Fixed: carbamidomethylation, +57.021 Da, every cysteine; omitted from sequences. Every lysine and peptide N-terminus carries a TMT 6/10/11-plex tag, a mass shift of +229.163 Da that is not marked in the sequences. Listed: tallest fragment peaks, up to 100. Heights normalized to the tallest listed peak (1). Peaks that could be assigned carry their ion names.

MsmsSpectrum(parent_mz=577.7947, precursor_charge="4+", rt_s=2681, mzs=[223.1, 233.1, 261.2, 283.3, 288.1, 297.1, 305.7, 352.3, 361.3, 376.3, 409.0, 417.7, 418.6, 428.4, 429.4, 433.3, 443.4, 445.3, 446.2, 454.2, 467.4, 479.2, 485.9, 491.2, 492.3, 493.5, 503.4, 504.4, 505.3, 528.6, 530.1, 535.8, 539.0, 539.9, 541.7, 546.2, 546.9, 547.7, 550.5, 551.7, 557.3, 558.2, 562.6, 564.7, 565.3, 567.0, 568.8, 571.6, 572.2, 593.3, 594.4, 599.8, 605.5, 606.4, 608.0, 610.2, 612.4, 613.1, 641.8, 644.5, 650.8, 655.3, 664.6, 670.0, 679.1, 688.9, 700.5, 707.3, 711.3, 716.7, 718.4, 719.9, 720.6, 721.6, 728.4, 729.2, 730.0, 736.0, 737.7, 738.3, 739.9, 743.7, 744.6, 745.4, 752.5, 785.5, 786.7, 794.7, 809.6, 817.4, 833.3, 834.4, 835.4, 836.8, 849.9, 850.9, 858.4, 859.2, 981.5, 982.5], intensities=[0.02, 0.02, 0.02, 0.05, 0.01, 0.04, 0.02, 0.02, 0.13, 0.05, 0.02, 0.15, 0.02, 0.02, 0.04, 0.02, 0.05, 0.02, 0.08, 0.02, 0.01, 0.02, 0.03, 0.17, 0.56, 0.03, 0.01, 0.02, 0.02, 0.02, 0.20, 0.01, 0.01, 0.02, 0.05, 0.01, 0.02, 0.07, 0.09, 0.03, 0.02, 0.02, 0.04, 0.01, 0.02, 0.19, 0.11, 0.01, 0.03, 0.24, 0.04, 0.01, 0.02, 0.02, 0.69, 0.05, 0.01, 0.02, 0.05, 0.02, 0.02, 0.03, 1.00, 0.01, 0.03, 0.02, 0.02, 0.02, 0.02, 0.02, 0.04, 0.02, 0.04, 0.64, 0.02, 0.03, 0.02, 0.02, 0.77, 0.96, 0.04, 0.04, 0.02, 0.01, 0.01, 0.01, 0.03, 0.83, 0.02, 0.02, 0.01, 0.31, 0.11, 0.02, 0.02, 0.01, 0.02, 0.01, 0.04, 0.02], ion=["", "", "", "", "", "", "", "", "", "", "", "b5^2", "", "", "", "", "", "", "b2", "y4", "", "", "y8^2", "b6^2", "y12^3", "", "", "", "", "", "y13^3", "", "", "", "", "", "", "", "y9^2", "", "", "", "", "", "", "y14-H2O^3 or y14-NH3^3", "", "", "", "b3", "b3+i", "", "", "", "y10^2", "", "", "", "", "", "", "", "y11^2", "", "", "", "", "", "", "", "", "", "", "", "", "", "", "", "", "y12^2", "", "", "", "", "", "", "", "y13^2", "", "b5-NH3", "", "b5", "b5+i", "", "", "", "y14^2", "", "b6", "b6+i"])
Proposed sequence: ESFQIFLDELHEHGQLH [0.98]
PTMs: only the fixed ones | Calculated mass: 2307.1487 Da | Precursor error: +0.4 ppm | Share of listed intensity explained: 63% | Bonds covered: 9 of 16 | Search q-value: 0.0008 | Organism: Homo sapiens | Neutral mass: 2307.150 Da | Residues whose order the peaks leave open: E1-S2, L10-H13, G14-H17

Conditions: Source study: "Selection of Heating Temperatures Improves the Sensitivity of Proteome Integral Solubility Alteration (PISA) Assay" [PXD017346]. Sample species: Homo sapiens. The sample was digested using trypsin. Run on Orbitrap Fusion, fragmented with CID. Expect fragment mass errors of up to 0.5 m/z.